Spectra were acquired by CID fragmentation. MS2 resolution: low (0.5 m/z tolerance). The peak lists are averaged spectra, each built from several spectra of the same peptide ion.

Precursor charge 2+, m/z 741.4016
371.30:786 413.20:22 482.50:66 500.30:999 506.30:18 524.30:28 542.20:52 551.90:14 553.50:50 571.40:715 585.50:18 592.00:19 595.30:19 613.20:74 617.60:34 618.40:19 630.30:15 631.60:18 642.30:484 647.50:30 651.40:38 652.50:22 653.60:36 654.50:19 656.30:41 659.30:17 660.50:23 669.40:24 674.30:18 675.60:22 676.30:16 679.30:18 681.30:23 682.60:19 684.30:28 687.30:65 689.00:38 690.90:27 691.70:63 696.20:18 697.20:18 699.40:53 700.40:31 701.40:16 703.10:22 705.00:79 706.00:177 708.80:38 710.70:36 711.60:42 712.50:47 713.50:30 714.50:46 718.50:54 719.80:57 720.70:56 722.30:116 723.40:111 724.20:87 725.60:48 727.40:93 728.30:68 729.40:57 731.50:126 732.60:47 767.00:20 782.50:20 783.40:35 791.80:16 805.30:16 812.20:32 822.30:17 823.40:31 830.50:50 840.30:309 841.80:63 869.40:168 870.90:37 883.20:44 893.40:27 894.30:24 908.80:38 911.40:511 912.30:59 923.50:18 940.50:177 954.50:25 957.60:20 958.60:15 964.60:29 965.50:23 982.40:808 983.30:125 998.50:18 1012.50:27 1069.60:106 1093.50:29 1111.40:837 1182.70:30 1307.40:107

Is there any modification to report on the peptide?
No reportable modification.

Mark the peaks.
y4 (500.30) | y5 (571.40) | y6 (642.30) | y8 (869.40) | y9 (940.50) | y10 (1069.60) | y11 (1182.70) | b4 (413.20) | b5 (542.20) | b6 (613.20) | b8 (840.30) | b9 (911.40) | b10 (982.40) | b11 (1111.40) | b13 (1307.40) | b5-H2O (524.30) | b8-NH3 (823.40) | b9-H2O (893.40) | b11-H2O (1093.50) | y3 or y7++ (371.30) | b9 isotope (912.30) | b10 isotope (983.30)

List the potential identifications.
VAELEAQVAAEPVR, 99%

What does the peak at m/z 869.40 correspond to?
m/z 869.40 is due to y8, that is, the last 8 residues (QVAAEPVR), charge 1+.

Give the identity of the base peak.
m/z 500.30, ion y4, the last 4 residues (EPVR), charge 1+.